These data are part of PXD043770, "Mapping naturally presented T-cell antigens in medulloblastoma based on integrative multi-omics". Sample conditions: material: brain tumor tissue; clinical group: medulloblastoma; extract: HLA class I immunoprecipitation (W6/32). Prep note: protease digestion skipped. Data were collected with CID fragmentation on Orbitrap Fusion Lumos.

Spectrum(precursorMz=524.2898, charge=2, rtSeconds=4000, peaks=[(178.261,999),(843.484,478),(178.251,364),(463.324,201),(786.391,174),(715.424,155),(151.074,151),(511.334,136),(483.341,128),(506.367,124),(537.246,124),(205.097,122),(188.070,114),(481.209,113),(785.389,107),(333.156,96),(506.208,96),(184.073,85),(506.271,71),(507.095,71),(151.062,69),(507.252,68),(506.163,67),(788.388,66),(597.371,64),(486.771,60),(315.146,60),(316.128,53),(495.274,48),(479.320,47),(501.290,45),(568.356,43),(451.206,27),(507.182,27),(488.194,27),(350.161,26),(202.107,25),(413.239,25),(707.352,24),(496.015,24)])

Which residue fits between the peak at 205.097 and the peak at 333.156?
The gap equals 128.059 and corresponds to glutamine (Q), which has a residue mass of 128.059.

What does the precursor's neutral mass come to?
1046.565 Da, found by subtracting 1.00728 from the m/z and multiplying the difference by 2.

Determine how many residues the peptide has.
The peptide has 9 residues.

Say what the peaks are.
y1+ at 205.097, y2-H2O+ at 315.146, y2-NH3+ at 316.128, y2+ at 333.156, b8-H2O++ at 413.239, a5+ at 483.341, b5+ at 511.334, y4+ at 537.246, b6+ at 568.356, y6+ at 707.352, b7+ at 715.424, b8+ at 843.484

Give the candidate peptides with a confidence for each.
RALGIGFQW
Probability correct: 99%